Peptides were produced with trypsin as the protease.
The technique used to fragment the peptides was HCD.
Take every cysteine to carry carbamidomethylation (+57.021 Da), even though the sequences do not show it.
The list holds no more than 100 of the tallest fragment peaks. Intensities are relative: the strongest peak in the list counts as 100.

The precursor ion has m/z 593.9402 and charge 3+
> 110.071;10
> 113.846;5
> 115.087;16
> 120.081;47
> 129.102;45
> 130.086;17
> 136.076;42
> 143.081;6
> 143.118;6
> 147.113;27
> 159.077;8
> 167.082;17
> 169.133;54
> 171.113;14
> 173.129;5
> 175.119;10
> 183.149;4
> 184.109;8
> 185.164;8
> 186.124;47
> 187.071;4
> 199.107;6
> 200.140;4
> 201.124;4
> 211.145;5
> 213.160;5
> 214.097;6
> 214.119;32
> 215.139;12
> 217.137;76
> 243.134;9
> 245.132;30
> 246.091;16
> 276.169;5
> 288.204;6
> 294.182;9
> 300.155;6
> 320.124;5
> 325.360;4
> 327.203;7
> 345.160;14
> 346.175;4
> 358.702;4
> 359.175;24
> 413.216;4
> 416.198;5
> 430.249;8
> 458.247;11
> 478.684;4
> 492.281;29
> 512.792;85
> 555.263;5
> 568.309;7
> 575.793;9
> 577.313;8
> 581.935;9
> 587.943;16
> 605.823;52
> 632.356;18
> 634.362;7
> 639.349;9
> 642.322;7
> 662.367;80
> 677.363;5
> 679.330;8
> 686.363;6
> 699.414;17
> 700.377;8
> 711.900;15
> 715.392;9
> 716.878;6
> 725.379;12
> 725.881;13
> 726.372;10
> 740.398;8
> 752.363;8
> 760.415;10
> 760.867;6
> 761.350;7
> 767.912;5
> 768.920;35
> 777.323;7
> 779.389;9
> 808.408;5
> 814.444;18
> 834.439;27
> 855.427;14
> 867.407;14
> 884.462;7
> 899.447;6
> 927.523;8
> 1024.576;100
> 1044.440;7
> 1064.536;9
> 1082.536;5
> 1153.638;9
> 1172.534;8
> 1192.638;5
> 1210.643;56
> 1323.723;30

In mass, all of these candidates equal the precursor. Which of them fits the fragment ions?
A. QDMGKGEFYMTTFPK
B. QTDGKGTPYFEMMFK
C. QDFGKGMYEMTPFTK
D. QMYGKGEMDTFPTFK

It is D, QMYGKGEMDTFPTFK.

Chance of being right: 99%
Peak annotations: 120.08 immonium F, 129.10 y1-H2O, 130.09 y1-NH3, 136.08 immonium Y, 147.11 y1, 276.17 y2-H2O, 294.18 y2, 492.28 y4, 587.94 p-H2O(3+), 639.35 y5, 679.33 y12(2+), 740.40 y6, 760.87 y13(2+), 777.32 b7-NH3, 855.43 y7, 1172.53 y10
Likely also present: IMNVIGEPIDERGPIK (3+, m/z 594.33): 245.13 b2, 359.18 b3, 458.25 b4, 699.41 y6, 814.44 y7, 927.52 y8, 1024.58 y9, 1210.64 y11, 1323.72 y12